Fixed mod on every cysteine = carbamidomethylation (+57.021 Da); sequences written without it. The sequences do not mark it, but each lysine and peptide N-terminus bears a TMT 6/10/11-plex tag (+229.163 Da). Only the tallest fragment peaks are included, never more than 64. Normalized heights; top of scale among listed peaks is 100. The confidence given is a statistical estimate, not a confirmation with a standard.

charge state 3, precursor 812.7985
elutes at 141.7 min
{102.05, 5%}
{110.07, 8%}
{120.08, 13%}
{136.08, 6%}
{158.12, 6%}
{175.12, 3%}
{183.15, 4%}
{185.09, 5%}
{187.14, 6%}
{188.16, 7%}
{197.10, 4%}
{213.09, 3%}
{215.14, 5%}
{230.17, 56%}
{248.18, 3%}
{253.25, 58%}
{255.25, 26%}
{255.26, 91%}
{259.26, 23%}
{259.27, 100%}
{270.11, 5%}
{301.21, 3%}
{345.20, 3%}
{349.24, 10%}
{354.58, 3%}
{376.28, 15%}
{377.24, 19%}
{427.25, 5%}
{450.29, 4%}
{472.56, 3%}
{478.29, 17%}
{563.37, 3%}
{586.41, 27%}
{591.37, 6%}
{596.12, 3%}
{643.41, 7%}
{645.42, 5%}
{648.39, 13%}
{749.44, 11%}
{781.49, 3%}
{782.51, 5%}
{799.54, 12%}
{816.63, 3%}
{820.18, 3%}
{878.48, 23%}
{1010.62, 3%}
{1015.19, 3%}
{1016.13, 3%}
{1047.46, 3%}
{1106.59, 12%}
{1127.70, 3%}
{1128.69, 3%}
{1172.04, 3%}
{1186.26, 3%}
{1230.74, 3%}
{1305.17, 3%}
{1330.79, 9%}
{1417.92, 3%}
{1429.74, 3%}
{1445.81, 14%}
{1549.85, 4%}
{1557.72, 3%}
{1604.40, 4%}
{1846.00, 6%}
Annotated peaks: 376.28 -> y1 +K, 586.41 -> y3 +PL, 799.54 -> y5 +GR, 1128.69 -> y8 +TLD, 1330.79 -> y10 +TT, 1445.81 -> y11 +D, 1846.00 -> y15, 377.24 -> b1 +F, 478.29 -> b2 +T, 591.37 -> b3 +L, 648.39 -> b4 +G, 749.44 -> b5 +T, 878.48 -> b6 +E, 1106.59 -> b8 +ID, 782.51 -> y5-NH3, 1010.62 -> y7-NH3, 349.24 -> a1, 450.29 -> a2, 563.37 -> a3, 102.05 -> E immonium, 120.08 -> F immonium, 230.17 -> intact tag
Proposed sequence: FTLGTEIDTTTLDGRPLK, near certain
Modified residues: only the fixed ones
Error: +2.4 ppm
Backbone bonds with an ion: 12 of 17
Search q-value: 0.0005
Protein's organism: Mytilus galloprovincialis
Neutral mass: 2435.374 Da
Order not fixed by the main ion series: T11-D13, G14-R15, P16-L17

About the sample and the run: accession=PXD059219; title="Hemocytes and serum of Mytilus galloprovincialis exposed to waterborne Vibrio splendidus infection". Organism: Mytilus galloprovincialis. Conditions of this sample: run type: fraction series; material: hemocytes; tmt mix: 5 control and 5 Vibrio splendidus infected pools; fraction: high pH fraction 6. The digesting enzyme was trypsin. Acquired on LTQ Orbitrap Elite.